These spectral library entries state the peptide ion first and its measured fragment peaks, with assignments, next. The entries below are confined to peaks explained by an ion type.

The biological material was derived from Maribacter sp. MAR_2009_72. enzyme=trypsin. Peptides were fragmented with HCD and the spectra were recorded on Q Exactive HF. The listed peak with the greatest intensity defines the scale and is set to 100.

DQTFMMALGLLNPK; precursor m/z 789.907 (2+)
1335.720 26 "y12"
1234.671 35 "y11"
1087.599 62 "y10"
956.561 65 "y9"
825.520 54 "y8"
754.487 38 "y7"
641.400 68 "y6"
584.380 12 "y5"
492.208 10 "b4"
474.197 31 "b4-H2O"
471.297 20 "y4"
358.209 60 "y3"
345.140 37 "b3"
341.183 22 "y3-NH3"
327.130 80 "b3-H2O"
284.197 12 "int(LGL)"
249.123 15 "int(TF)"
244.166 72 "y2"
244.093 95 "b2"
242.150 8 "int(ALG)"
228.134 17 "int(LN)"
227.175 10 "int(LL)"
227.066 23 "b2-NH3"
226.155 15 "y2-H2O"
226.082 13 "b2-H2O"
221.128 17 "int(TF-CO)"
216.098 13 "a2"
212.103 11 "int(NP)"
199.181 11 "int(LL-CO)"
185.129 13 "int(AL)"
171.113 15 "int(LG)"
157.133 18 "int(AL-CO)"
147.113 36 "y1"
143.118 9 "int(LG-CO)"
130.087 13 "y1-NH3"
129.102 57 "y1-H2O"
120.081 100 "immonium F"
Certainty: secure, 99%

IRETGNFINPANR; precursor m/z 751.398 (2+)
1327.691 27 "b12"
1232.605 48 "y11"
1103.563 25 "y10"
1045.549 61 "b9"
931.500 27 "b8"
818.413 19 "b7"
742.879 100 "parent-NH3²⁺"
742.395 41 "parent-H2O²⁺"
686.349 15 "y12-NH3²⁺"
684.372 18 "y6"
571.290 23 "y5"
457.249 42 "y4"
440.226 21 "y4-NH3"
270.190 28 "b2"
253.166 47 "b2-NH3"
175.118 61 "y1"
Certainty: secure, 99%

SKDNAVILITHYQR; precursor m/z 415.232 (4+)
930.512 12 "y7"
817.433 52 "y6"
800.405 6 "y6-NH3"
704.346 100 "y5"
615.303 19 "b6"
603.299 41 "y4"
522.299 23 "y8²⁺"
516.241 50 "b5"
513.787 4 "y8-NH3²⁺"
499.215 23 "b5-NH3"
498.230 11 "b5-H2O"
466.242 43 "y3"
465.760 40 "y7²⁺"
456.753 8 "y7-H2O²⁺"
445.201 11 "b4"
428.174 8 "b4-NH3"
409.223 29 "y6²⁺"
400.182 6 "int(DNAV)"
352.677 50 "y5²⁺"
343.670 5 "y5-H2O²⁺"
331.161 5 "b3"
313.147 4 "b3-H2O"
302.153 29 "y4²⁺"
301.115 15 "int(DNA)"
216.133 7 "b2"
175.119 20 "y1"
136.076 77 "immonium Y"
Certainty: secure, 99%

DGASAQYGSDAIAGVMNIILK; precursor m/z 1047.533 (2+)
1763.929 5 "y17"
1692.906 12 "y16"
1675.873 13 "y16-NH3"
1564.845 70 "y15"
1401.781 100 "y14"
1344.763 27 "y13"
1257.729 23 "y12"
1142.708 32 "y11"
1136.472 6 "b12"
1071.669 35 "y10"
1023.395 9 "b11"
958.577 91 "y9"
887.543 56 "y8"
837.953 6 "y16-H2O²⁺"
830.522 10 "y7"
731.450 39 "y6"
693.282 23 "b7"
675.270 14 "b7-H2O"
600.413 16 "y5"
530.218 19 "b6"
512.208 14 "b6-H2O"
486.364 10 "y4"
402.162 22 "b5"
384.152 33 "b5-H2O"
373.281 26 "y3"
359.174 8 "int(MNI)"
341.219 5 "int(NII)"
331.125 19 "b4"
313.115 37 "b4-H2O"
292.129 6 "int(QY)"
287.136 19 "int(SAQ)"
269.125 10 "int(SAQ-H2O)"
264.136 6 "int(QY-CO)"
260.198 22 "y2"
244.093 25 "b3"
228.134 8 "int(NI)"
227.176 7 "int(II)"
216.098 7 "a3"
200.103 10 "int(AQ)"
199.181 6 "int(II-CO)"
173.056 11 "b2"
159.076 12 "int(AS)"
147.113 17 "y1"
Certainty: secure, 99%